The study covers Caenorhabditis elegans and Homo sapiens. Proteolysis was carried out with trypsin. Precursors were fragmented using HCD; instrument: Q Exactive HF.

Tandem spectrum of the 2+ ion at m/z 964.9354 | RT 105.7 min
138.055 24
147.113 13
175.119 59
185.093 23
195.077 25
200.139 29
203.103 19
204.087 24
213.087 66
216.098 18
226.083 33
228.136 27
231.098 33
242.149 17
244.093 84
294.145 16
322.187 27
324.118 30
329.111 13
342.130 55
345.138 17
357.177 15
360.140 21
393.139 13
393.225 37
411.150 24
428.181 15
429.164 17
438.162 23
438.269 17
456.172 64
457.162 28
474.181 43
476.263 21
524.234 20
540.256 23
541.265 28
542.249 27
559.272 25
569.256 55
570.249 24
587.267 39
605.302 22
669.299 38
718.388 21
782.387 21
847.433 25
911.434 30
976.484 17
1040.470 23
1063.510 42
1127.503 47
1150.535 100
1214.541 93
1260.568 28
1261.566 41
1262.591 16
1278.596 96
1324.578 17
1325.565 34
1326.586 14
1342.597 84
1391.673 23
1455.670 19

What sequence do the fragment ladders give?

Since the precursor at m/z 964.9354 has charge 2+, its neutral mass is 1927.856 Da.

For the y series, read from the C-terminus and start from water plus a proton (19.018):
y1 175.119: +156.101 = R
y2 322.187: +147.068 = F
y3 393.225: +71.038 = A
y4 540.256: +147.031 = M(+15.99)
y5 669.299: +129.043 = E
y6 782.387: +113.088 = L/I
y7 911.434: +129.047 = E
y8 1040.470: +129.036 = E
y9 1127.503: +87.033 = S
y10 1214.541: +87.038 = S
y11 1342.597: +128.056 = Q
y12 1455.670: +113.073 = L/I
Remaining mass between the last y ion and MH+: 473.19 = an open gap

In the b series, reading runs from the N-terminus and begins at a proton (1.007):
b2 231.098: +230.091 = a gap that could be E + T, or M + V
b3 360.140: +129.042 = E
b4 474.181: +114.041 = N
b5 587.267: +113.086 = L/I
b(n) 1260.568: +673.301 = an open gap

Reading, N- to C-terminus: <gap 230.091>ENLQSSEELEM[+15.9949]AFR (unresolved stretches are given as masses). L stands for leucine or isoleucine, which have the same mass.

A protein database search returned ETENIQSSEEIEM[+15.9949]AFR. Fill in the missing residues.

230.091 Da is ET, whose residues add up to 230.090.
The peptide's calculated mass is 1927.847 Da.

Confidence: almost certain
Peak labels:
1150.535  y10-64
1278.596  y11-64
1214.541  y10
244.093  internal EN
1342.597  y11
213.087  b2-18
456.172  b4-18
175.119  y1
569.256  b5-18
342.130  b3-18
1127.503  y9
474.181  b4
1063.510  y9-64
1261.566  b11 13C
587.267  b5
669.299  y5
393.225  y3
1325.565  y11-17
226.083  internal EN-18
231.098  b2
911.434  y7
200.139  internal NI-28
457.162  b4-17
1260.568  b11
228.136  internal NI
322.187  y2
559.272  a5
847.433  y7-64
1040.470  y8
1391.673  y12-64
540.256  y4
605.302  y5-64
360.140  b3
718.388  y6-64
782.387  y6
476.263  y4-64
203.103  a2
1455.670  y12
216.098  internal QS
1324.578  y11-18
345.138  internal TEN
242.149  internal IQ
357.177  internal ENI